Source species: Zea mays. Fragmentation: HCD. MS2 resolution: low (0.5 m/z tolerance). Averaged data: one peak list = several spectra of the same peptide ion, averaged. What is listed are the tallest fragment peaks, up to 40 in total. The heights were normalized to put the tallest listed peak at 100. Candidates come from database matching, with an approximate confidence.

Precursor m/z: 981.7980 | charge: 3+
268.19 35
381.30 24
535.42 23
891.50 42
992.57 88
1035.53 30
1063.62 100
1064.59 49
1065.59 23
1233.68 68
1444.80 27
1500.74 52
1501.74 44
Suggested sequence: PAHLDGSSPGDFGFDPLGLATVPEN[+0.9840]FER
Reliability: 0.60
Alternatives: none of these 0.40
Peak identities: y9 = 1063.62, y8 = 992.57, y11 = 1233.68, b15 = 1500.74, y9 iso1 = 1064.59, b15 iso1 = 1501.74, y7 = 891.50